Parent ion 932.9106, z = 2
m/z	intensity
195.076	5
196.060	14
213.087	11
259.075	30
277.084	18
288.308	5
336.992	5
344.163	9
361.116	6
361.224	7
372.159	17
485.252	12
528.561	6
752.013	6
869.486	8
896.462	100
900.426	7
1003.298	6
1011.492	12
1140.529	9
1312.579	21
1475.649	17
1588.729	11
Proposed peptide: EM(+15.99)LYGDEDPSQVYFR
Confidence: high
PTMs: oxidation on M2
Calculated monoisotopic mass: 1863.7985 Da
Precursor mass error: +4.4 ppm
Intensity explained: 75%
Bonds covered: 7 of 14
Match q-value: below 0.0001
Protein: arsenite-transporting ATPase (CT2070, Q8KAT5)
Protein positions: 303-317
Measured neutral mass: 1863.807 Da
Residues whose order the peaks leave open: E1-M2, G5-D6, P9-V12, Y13-R15
Ions assigned:
485.252,y3
896.462,y7
1011.492,y8
1140.529,y9
1312.579,y11
1475.649,y12
1588.729,y13
277.084,b2
213.087,b2-64
259.075,b2-18
372.159,b3-18

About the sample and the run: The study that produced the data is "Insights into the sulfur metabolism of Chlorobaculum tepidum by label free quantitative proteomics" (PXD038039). The sample material stems from Chlorobaculum tepidum TLS. Recorded for this sample: material: whole cell lysate; time: 40 hours post incubation. Enzymatic digestion was performed using trypsin. Note that fragmentation was by HCD.